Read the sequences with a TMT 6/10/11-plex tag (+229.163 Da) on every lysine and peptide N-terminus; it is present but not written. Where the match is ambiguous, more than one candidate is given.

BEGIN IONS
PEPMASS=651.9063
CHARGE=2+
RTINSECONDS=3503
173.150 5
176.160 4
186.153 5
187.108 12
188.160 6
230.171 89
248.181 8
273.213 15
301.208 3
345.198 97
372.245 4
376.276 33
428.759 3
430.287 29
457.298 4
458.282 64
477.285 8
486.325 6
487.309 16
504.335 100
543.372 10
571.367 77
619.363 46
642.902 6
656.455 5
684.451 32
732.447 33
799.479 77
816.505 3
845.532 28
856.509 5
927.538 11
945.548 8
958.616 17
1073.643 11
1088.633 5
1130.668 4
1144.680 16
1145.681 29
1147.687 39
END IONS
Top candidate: DILIDQK
Certainty: 0.99
Modifications: only the fixed ones | Matched intensity: 80% | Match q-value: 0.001 | Observed mass: 1301.798 Da
Fragment annotation: 376.276: y1, 504.335: y2, 619.363: y3, 732.447: y4, 845.532: y5, 958.616: y6, 345.198: b1, 458.282: b2, 571.367: b3, 684.451: b4, 799.479: b5, 927.538: b6, 486.325: y2-H2O, 487.309: y2-NH3, 430.287: a2, 543.372: a3, 656.455: a4, 642.902: prec-H2O++, 230.171: cleaved tag

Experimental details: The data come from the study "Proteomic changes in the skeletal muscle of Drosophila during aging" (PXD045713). Sample: Drosophila melanogaster. Conditions of this sample: run type: fraction series; strain: w1118; material: thorax (skeletal muscle), male; mixed conditions: age 1 week and 8 weeks; fraction: 15. Protein cleavage by trypsin. Which instrument and fragmentation? Orbitrap Fusion and HCD.